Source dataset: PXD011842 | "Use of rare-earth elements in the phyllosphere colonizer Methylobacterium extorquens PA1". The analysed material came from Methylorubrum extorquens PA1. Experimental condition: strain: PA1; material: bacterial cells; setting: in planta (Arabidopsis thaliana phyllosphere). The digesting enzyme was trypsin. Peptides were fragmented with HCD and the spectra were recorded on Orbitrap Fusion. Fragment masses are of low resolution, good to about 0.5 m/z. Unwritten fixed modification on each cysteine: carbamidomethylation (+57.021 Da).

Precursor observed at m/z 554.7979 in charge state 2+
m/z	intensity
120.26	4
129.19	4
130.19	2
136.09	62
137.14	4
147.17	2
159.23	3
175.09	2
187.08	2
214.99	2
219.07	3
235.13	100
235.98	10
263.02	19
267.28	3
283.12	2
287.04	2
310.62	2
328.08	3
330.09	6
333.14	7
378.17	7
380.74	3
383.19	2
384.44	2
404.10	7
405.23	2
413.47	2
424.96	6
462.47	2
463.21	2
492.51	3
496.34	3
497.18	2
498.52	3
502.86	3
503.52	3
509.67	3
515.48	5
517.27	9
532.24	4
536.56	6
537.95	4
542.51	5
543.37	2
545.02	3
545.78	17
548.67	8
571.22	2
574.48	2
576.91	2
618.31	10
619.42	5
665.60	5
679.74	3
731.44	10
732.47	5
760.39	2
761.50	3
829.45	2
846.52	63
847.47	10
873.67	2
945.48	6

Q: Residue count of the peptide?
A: 10 residues in total.

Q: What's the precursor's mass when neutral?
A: By the relation M = (m/z − 1.00728) × 2, M is 1107.581 Da.

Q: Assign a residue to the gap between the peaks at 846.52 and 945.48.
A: Subtraction gives 98.96, which matches the residue mass of valine (V) (99.07).

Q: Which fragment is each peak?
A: 147.17 y1 +K | 333.14 y3 +GE | 404.10 y4 +A | 517.27 y5 +I | 618.31 y6 +T | 731.44 y7 +L | 846.52 y8 +D | 945.48 y9 +V | 263.02 b2 +YV | 378.17 b3 +D | 829.45 y8-NH3 | 235.13 a2 | 463.21 a4 | 545.78 parent-H2O²⁺ | 405.23 y4 M+1 | 619.42 y6 M+1 | 732.47 y7 M+1 | 847.47 y8 M+1

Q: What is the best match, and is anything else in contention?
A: YVDLTIAGEK
Certainty: confident